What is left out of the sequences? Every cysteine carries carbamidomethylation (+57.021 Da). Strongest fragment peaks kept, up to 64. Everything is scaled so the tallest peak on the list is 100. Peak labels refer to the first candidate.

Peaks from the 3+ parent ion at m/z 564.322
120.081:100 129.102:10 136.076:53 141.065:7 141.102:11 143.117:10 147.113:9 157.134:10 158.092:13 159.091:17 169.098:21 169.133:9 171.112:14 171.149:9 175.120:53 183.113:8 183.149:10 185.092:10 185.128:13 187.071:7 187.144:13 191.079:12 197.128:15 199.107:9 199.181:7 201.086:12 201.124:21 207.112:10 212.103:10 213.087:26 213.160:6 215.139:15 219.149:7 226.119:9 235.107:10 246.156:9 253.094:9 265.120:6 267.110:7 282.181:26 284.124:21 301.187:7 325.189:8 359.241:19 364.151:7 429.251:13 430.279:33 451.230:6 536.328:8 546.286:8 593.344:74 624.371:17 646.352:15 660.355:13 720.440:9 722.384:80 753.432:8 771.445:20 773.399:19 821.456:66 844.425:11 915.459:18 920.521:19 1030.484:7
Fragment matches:
120.08  immonium F
136.08  immonium Y
141.10  int. PA-CO
157.13  int. AL-CO
158.09  y1-NH3
169.10  int. PA
175.12  y1
185.13  int. AL
187.14  a2
197.13  b2-H2O
207.11  int. YA-CO
215.14  b2
226.12  int. QP
235.11  int. YA
246.16  y2
282.18  int. PAL
325.19  b3-H2O
359.24  y3
364.15  int. EYA
429.25  int. PALF
430.28  y4
593.34  y5
624.37  b6
722.38  y6
753.43  b7-H2O
771.45  b7
821.46  y7
920.52  y8
Assignment: LTQPALFVVEYALAR (0.99)
PTMs: none
Molecular formula: C80H127N19O21
Calculated mass: 1689.9454 Da
Explained intensity: 65%
Bond coverage: 10 of 14
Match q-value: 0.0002
Source protein: Phthiocerol/phenolphthiocerol synthesis polyketide synthase type I PpsE (ppsE3, A0ABY3ZBR3)
Protein positions: 625-639
Neutral mass: 1689.944 Da
Order not fixed by the main ion series: L1-T2, Q3-L6

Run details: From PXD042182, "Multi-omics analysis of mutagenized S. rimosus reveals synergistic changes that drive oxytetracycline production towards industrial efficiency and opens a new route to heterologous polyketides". This sample is of Streptomyces rimosus subsp. rimosus origin. Enzymatic digestion was performed using trypsin. MS/MS acquired on Q Exactive HF. Multiply charged fragments may be listed at their singly charged m/z, since the data were charge-deconvoluted.